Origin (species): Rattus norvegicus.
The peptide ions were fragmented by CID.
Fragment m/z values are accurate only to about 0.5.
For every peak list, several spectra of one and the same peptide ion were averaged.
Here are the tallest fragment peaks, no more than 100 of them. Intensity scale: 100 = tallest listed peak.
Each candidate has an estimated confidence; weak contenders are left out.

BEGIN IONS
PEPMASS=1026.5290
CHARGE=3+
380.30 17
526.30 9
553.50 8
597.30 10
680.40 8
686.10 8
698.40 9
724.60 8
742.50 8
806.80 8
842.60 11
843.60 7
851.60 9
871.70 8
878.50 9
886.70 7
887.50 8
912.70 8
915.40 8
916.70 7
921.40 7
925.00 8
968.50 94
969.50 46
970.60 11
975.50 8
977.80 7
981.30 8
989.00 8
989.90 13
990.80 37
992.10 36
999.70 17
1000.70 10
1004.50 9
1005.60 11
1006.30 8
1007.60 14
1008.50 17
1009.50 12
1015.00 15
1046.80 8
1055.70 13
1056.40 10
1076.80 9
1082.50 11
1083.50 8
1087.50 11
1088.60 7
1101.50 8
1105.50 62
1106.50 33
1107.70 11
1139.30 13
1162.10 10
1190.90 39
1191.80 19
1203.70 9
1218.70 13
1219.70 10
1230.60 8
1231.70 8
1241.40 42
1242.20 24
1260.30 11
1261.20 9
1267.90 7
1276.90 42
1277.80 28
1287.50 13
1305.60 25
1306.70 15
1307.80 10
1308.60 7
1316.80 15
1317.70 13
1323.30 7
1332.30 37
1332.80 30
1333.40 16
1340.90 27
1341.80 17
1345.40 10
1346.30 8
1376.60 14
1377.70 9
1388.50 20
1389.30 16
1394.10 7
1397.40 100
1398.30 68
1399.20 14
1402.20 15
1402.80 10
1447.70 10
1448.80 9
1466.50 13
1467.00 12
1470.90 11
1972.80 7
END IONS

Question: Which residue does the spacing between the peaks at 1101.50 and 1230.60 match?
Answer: Delta = 129.10; match: glutamate (E) (residue mass 129.04).

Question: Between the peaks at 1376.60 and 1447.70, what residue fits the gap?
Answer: The residue matching the gap of 71.10 is alanine (A), residue mass 71.04.

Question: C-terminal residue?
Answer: Lysine, written K.

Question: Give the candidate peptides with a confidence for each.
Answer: HFLQATGC(cam)SVESALEAASLHPAQLLGLEK
Reliability: very high, 99%

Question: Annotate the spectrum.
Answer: 1397.40 -> y27^2+, 968.50 -> y9, 1105.50 -> y10, 969.50 -> y9 iso1, 1276.90 -> y25^2+, 1241.40 -> y24^2+, 1190.90 -> y23^2+, 1106.50 -> y10 iso1, 1340.90 -> y26^2+, 1305.60 -> y12, 1388.50 -> b13, 1389.30 -> b13 iso1, 1402.20 -> b27^2+, 1316.80 -> b25^2+, 1306.70 -> y12 iso1, 1376.60 -> y13, 1466.50 -> b28^2+, 1218.70 -> y11, 1055.70 -> b20^2+, 1139.30 -> b22^2+, 1082.50 -> y21^2+, 1470.90 -> y28^2+, 1087.50 -> y10-H2O, 1260.30 -> b24^2+, 1447.70 -> y14, 597.30 -> b5, 1219.70 -> y11 iso1, 1162.10 -> y22^2+, 1345.40 -> b26^2+, 526.30 -> b4 or y15^3+, 1377.70 -> y13 iso1, 698.40 -> b6, 1203.70 -> b23^2+, 851.60 -> b16^2+ or y25^3+, 1448.80 -> y14 iso1, 925.00 -> y18^2+, 915.40 -> b8, 806.80 -> b15-H2O^2+, 553.50 -> y10^2+, 1101.50 -> b10, 724.60 -> y14^2+, 1230.60 -> b11, 989.00 -> y19^2+, 921.40 -> b18-H2O^2+, 886.70 -> b17^2+, 1972.80 -> b19

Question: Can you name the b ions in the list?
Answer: b5, b6, b8, b10, b11, b13, b17, b19, b20, b22, b23, b24, b25, b26, b27 and b28.